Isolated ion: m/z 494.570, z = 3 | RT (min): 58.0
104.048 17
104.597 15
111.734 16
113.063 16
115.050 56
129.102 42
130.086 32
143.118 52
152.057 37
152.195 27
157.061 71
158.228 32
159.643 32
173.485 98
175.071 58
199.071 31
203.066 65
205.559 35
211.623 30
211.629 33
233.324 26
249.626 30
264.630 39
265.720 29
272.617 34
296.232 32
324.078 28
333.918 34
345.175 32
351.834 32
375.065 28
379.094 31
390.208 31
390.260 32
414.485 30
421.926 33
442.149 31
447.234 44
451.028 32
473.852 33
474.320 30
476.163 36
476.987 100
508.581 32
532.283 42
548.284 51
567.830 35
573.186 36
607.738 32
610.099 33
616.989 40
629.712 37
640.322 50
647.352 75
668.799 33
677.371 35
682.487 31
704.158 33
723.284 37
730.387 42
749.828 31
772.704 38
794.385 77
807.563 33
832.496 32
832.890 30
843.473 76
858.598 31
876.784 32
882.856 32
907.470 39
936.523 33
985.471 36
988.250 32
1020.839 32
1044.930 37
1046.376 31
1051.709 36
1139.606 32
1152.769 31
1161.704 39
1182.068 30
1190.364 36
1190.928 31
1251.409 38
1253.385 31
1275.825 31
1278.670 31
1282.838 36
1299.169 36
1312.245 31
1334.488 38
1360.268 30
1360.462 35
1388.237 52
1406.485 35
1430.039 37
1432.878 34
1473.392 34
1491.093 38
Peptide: SDDTGVLM[+15.9949]VTHYK (confident)
PTMs: oxidation on M8 | Chemical formula: C63H100N16O23S | Calculated monoisotopic mass: 1480.6868 Da | Share of listed intensity explained: 20% | Source protein: Uncharacterized protein (CHLRE_07g339700v5, A8ITJ3) | Organism: Chlamydomonas reinhardtii
Ions assigned: 447.23 y3+ | 548.28 y4+ | 647.35 y5+ | 794.39 y6+ | 907.47 y7+ | 532.28 y9++ | 640.32 y11++ | 203.07 b2+ | 476.16 b5+ | 129.10 y1-H2O+ | 130.09 y1-NH3+ | 730.39 y6-CH4SO+ | 843.47 y7-CH4SO+ | 175.07 a2+

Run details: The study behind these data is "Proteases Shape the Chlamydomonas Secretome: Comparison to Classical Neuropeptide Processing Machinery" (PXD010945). The sample derives from Chlamydomonas reinhardtii. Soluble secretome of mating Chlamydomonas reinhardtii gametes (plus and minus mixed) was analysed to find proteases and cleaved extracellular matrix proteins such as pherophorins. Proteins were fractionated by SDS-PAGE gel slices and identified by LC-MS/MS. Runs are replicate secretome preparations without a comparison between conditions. Experimental condition: material: soluble secretome of mating gametes; extract: SDS-PAGE gel slice, tryptic digest. The protease here was trypsin. Instrument for these spectra: Orbitrap Fusion.